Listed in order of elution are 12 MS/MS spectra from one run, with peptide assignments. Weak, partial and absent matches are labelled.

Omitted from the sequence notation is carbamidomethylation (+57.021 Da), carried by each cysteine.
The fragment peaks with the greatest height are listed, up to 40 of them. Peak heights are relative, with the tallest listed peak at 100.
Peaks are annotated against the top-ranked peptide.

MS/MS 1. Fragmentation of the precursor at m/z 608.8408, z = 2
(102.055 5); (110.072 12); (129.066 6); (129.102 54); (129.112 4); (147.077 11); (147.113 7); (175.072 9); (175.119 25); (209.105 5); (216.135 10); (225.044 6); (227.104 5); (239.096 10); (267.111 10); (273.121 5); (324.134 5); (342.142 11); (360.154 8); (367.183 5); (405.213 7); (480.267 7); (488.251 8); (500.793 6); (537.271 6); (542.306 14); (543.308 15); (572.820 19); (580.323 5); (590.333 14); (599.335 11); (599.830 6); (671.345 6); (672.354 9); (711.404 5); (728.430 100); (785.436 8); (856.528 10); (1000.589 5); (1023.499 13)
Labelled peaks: 175.12 -> y1+ +R, 405.21 -> y3+ +TE, 728.43 -> y6+ +PLL, 856.53 -> y7+ +K, 1000.59 -> y9+ +GS, 500.79 -> y9++, 572.82 -> y11++ +GS, 129.07 -> b2+ +AG, 273.12 -> b4+ +SG, 360.15 -> b5+ +S, 488.25 -> b6+ +K, 711.40 -> y6-NH3+, 342.14 -> b5-H2O+, 599.34 -> p-H2O++, 599.83 -> p-NH3++, 216.14 -> int. SK, 102.06 -> E immonium
Proposed sequence: AGSGSKPLLTER at M+1
Estimated confidence: confident

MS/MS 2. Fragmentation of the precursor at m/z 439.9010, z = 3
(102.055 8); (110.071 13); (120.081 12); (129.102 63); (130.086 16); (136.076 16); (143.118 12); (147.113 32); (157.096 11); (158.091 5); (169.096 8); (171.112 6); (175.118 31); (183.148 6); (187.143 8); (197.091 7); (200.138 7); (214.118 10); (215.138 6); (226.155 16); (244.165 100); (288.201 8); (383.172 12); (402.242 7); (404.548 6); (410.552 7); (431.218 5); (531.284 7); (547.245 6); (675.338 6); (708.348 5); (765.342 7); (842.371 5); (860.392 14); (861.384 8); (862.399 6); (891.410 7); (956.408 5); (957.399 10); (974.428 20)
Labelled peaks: 175.12 -> y1+ +R, 288.20 -> y2+ +L, 402.24 -> y3+ +N, 531.28 -> y4+ +E, 675.34 -> y6+ +GS, 891.41 -> y8+ +TD, 410.55 -> y11+++ +PLK, 158.09 -> y1-NH3+, 157.10 -> a2+, 102.06 -> E immonium
Proposed sequence: SPLKTDGSENLR at M+1
Estimated confidence: confident

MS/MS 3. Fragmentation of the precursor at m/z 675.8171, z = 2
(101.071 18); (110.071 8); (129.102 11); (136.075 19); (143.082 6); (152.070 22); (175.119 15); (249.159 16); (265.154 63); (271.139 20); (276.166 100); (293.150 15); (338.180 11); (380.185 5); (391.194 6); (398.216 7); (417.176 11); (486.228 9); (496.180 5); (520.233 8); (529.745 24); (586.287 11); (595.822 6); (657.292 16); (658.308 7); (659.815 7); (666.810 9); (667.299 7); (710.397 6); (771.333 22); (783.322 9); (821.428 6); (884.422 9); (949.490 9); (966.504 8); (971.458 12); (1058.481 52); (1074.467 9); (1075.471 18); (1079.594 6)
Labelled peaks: none made
Proposed sequence: not identified

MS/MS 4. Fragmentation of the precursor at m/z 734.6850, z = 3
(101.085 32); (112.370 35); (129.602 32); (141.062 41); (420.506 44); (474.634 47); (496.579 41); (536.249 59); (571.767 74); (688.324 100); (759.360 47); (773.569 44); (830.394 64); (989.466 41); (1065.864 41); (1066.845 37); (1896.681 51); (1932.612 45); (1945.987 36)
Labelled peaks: 688.32 -> y6+, 759.36 -> y7+ +A, 830.39 -> y8+ +A, 536.25 -> b11++, 571.77 -> b12++ +A
Proposed sequence: GHIHDGQSPAAAASAAAPEAESR at M+1
Estimated confidence: tentative

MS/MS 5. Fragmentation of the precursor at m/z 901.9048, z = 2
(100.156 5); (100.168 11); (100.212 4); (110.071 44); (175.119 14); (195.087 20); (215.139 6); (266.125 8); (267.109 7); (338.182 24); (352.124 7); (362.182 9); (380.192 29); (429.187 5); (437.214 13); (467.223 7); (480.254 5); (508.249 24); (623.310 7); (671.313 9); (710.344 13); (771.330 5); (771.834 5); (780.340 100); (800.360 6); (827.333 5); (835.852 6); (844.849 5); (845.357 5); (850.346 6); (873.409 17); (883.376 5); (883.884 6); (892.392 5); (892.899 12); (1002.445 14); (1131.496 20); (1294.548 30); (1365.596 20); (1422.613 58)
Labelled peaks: 175.12 -> y1+ +R, 338.18 -> y2+ +Y, 467.22 -> y3+ +E, 623.31 -> y5+ +GV, 710.34 -> y6+ +S, 873.41 -> y7+ +Y, 1002.45 -> y8+ +E, 1131.50 -> y9+ +E, 1294.55 -> y10+ +Y, 1365.60 -> y11+ +A, 1422.61 -> y12+ +G, 780.34 -> y13++ +H, 380.19 -> b3+ +LEH, 437.21 -> b4+ +G, 508.25 -> b5+ +A, 671.31 -> b6+ +Y, 800.36 -> b7+ +E, 771.33 -> y13-H2O++, 771.83 -> y13-NH3++, 835.85 -> y14-H2O++, 362.18 -> b3-H2O+, 215.14 -> a2+, 480.25 -> a5+, 892.39 -> p-H2O++, 892.90 -> p-NH3++, 195.09 -> int. HG, 266.13 -> int. HGA, 267.11 -> int. EH, 429.19 -> int. HGAY, 110.07 -> H immonium
Proposed sequence: LEHGAYEEYSGVEYR at M+1
Estimated confidence: confident

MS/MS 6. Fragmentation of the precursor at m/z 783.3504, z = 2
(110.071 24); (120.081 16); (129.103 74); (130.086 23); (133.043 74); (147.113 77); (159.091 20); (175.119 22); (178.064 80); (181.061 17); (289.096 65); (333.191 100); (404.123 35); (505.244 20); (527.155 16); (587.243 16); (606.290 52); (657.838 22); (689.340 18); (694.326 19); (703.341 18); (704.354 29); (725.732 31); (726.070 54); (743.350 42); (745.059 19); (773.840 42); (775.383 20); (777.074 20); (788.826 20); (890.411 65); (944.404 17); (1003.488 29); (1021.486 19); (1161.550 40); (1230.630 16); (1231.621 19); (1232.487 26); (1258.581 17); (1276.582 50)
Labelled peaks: 147.11 -> y1+ +K, 333.19 -> y2+ +W, 505.24 -> y4+ +GD, 606.29 -> y5+ +T, 743.35 -> y6+ +H, 890.41 -> y7+ +F, 1003.49 -> y8+ +I, 1161.55 -> y10+ +GT, 1276.58 -> y11+ +D, 289.10 -> b2+ +CQ, 404.12 -> b3+ +D, 1232.49 -> b11+, 129.10 -> y1-H2O+, 130.09 -> y1-NH3+, 1258.58 -> y11-H2O+, 694.33 -> y12-NH3++, 133.04 -> a1+, 773.84 -> p-H2O++, 110.07 -> H immonium, 120.08 -> F immonium, 159.09 -> W immonium
Proposed sequence: CQDGTIFHTGDWK at M+1
Estimated confidence: confident

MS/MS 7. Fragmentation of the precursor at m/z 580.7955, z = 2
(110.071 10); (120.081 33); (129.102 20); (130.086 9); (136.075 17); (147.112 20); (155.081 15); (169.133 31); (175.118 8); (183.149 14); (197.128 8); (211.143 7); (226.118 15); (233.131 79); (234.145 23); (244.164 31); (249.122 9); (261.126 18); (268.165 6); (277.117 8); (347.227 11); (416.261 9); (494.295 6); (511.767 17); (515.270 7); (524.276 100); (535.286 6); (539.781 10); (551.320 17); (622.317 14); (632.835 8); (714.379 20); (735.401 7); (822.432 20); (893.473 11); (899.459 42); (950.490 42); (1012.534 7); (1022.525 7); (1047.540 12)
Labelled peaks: 147.11 -> y1+ +K, 234.15 -> y2+ +S, 347.23 -> y3+ +L, 494.30 -> y4+ +F, 551.32 -> y5+ +G, 714.38 -> y6+ +Y, 899.46 -> y8+ +GQ, 1012.53 -> y9+ +L, 261.13 -> b2+ +M(ox)L, 129.10 -> y1-H2O+, 130.09 -> y1-NH3+, 197.13 -> b2-CH4SO+, 233.13 -> a2+, 120.08 -> F immonium, 136.08 -> Y immonium
Proposed sequence: M(ox)LGQYGFLSK at M+1
Estimated confidence: confident

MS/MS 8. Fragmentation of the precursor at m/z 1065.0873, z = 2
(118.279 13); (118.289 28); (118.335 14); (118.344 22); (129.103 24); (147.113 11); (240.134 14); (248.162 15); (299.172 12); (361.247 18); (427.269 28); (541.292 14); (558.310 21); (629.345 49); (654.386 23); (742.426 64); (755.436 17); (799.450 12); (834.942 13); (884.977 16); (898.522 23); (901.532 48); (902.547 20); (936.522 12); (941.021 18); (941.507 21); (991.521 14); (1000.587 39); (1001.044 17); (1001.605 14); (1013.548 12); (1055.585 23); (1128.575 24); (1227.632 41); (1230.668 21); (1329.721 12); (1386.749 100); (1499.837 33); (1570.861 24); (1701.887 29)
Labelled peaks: 147.11 -> y1+ +K, 248.16 -> y2+ +T, 361.25 -> y3+ +L, 901.53 -> y8+, 1000.59 -> y9+ +V, 1230.67 -> y11+ +DD, 1329.72 -> y12+ +V, 1386.75 -> y13+ +G, 1499.84 -> y14+ +I, 1570.86 -> y15+ +A, 1701.89 -> y16+ +M, 936.52 -> y18++ +AV, 427.27 -> b4+, 558.31 -> b5+ +M, 629.35 -> b6+ +A, 742.43 -> b7+ +I, 799.45 -> b8+ +G, 898.52 -> b9+ +V, 1013.55 -> b10+ +D, 1128.58 -> b11+ +D, 1227.63 -> b12+ +V, 834.94 -> b16++, 941.02 -> b18++ +VL, 991.52 -> b19++ +T, 129.10 -> y1-H2O+, 240.13 -> b2-NH3+, 1055.59 -> p-H2O++, 299.17 -> int. QAV, 654.39 -> int. PSKEVL
Proposed sequence: KQAVMAIGVDDVPSKEVLTK at M+1
Estimated confidence: confident

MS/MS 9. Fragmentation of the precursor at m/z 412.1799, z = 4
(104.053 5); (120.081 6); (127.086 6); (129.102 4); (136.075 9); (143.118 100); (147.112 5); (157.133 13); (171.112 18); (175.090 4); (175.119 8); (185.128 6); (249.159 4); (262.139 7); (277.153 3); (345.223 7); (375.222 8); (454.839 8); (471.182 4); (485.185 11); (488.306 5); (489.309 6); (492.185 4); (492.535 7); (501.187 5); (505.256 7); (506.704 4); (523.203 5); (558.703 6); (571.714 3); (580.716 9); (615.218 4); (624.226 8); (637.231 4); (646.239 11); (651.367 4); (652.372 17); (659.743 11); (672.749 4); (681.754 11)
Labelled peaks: 175.12 -> y1+ +R, 345.22 -> y3+ +GL, 505.26 -> y4+ +C, 523.20 -> y9++, 580.72 -> y10++ +D, 646.24 -> y11++ +M, 681.75 -> y12++ +A, 171.11 -> b2+ +GI, 571.71 -> y10-H2O++, 637.23 -> y11-H2O++, 672.75 -> y12-H2O++, 143.12 -> a2+, 157.13 -> int. LA-CO, 185.13 -> int. LA, 104.05 -> M immonium
Proposed sequence: GILAMDESNATCGLR, carrying a calcium ion in place of two protons (+37.947 Da) at an undetermined site
Estimated confidence: fairly confident

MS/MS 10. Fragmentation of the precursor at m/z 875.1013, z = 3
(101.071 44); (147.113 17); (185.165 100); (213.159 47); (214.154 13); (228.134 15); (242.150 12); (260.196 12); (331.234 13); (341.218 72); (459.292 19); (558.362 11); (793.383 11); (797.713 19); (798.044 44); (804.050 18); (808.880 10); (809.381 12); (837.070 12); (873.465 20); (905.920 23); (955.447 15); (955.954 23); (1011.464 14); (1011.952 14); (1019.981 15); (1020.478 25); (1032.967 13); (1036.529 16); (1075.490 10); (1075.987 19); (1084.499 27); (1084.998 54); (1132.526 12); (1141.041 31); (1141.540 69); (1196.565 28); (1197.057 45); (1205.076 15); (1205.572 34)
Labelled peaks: 147.11 -> y1+ +K, 260.20 -> y2+ +I, 331.23 -> y3+ +A, 459.29 -> y5+ +GA, 558.36 -> y6+ +V, 873.47 -> y9+ +GEE, 1036.53 -> y10+ +Y, 808.88 -> y15++, 905.92 -> y17++ +GH, 955.45 -> y18++ +V, 1019.98 -> y19++ +E, 1084.50 -> y20++ +E, 1141.04 -> y21++ +L, 1205.08 -> y22++ +Q, 213.16 -> b2+ +LV, 341.22 -> b3+ +Q, 793.38 -> b14++, 1011.46 -> y19-NH3++, 1075.49 -> y20-H2O++, 1075.99 -> y20-NH3++, 1132.53 -> y21-NH3++, 1196.57 -> y22-NH3++, 185.17 -> a2+, 214.15 -> int. QL-CO, 228.13 -> int. VQ, 242.15 -> int. QL, 101.07 -> Q immonium, 809.38 -> y15++ isotope, 955.95 -> y18++ isotope, 1020.48 -> y19++ isotope, 1085.00 -> y20++ isotope, 1141.54 -> y21++ isotope, 1197.06 -> y22-NH3++ isotope, 1205.57 -> y22++ isotope
Proposed sequence: LVQLEEVGHHAQEDYGEEVGAAIK at M+2
Estimated confidence: confident

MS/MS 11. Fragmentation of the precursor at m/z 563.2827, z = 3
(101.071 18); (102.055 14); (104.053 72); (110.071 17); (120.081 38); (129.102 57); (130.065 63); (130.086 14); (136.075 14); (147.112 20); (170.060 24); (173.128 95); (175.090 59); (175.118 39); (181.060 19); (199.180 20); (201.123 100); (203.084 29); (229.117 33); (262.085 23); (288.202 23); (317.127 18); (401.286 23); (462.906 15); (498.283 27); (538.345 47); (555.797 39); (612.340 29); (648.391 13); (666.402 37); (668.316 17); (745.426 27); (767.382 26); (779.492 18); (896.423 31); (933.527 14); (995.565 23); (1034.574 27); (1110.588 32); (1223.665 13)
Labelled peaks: 175.12 -> y1+ +R, 288.20 -> y2+ +I, 401.29 -> y3+ +I, 538.35 -> y4+ +H, 666.40 -> y5+ +Q, 779.49 -> y6+ +I, 995.57 -> y8+ +SE, 498.28 -> y8++, 1110.59 -> y9+ +D, 555.80 -> y9++, 1223.67 -> y10+ +L, 612.34 -> y10++, 203.08 -> b2+ +MA, 317.13 -> b3+ +N, 175.09 -> a2+, 201.12 -> int. LD-CO, 229.12 -> int. LD, 262.09 -> int. NM(ox), 101.07 -> Q immonium, 102.06 -> E immonium, 104.05 -> M immonium, 110.07 -> H immonium
Proposed sequence: MANM(ox)LDSEIQHIIR at M+1
Estimated confidence: confident

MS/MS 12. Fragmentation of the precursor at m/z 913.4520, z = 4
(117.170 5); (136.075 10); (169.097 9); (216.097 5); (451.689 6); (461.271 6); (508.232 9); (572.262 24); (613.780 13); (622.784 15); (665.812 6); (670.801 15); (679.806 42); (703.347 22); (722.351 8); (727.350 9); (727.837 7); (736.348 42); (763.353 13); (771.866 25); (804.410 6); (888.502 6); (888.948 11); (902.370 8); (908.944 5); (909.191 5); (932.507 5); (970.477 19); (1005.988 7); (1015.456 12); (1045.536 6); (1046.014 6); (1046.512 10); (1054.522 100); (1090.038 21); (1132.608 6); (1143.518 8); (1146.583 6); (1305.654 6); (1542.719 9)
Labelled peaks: 461.27 -> y4+, 804.41 -> y7+ +DLD, 932.51 -> y8+ +K, 1132.61 -> y10+ +SI, 888.95 -> y16++, 970.48 -> y17++ +Y, 1005.99 -> y18++ +A, 1054.52 -> y19++ +P, 703.35 -> y19+++, 1090.04 -> y20++ +A, 1146.58 -> y21++ +L, 902.37 -> b7+, 451.69 -> b7++, 1015.46 -> b8+ +L, 508.23 -> b8++, 1143.52 -> b9+ +Q, 572.26 -> b9++, 622.78 -> b10++ +T, 679.81 -> b11++ +N, 736.35 -> b12++ +L, 1542.72 -> b13+ +A, 771.87 -> b13++, 1046.01 -> y19-NH3++, 613.78 -> b10-H2O++, 670.80 -> b11-H2O++, 727.35 -> b12-H2O++, 727.84 -> b12-NH3++, 763.35 -> b13-NH3++, 908.94 -> p-NH3++++, 169.10 -> int. AP, 216.10 -> int. TN, 136.08 -> Y immonium, 909.19 -> p-NH3++++ isotope, 1046.51 -> y19-NH3++ isotope
Proposed sequence: DSHRNEYLQTNLAPAYGELTDESIKDLDNSLK at M+1
Estimated confidence: fairly confident

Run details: The sample originates from Marchantia polymorpha. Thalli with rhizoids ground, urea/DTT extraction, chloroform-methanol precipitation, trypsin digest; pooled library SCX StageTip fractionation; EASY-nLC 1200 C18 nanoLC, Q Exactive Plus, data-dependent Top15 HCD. Recorded for this sample: run type: fraction series; material: thallus with rhizoids; pooled conditions: Tak-1, Tak-2, Mpfer-1, Mpmri-1; extract: strong cation exchange fractionation; fraction: SCX fraction 8. Protease: trypsin. Acquisition: HCD on Q Exactive Plus.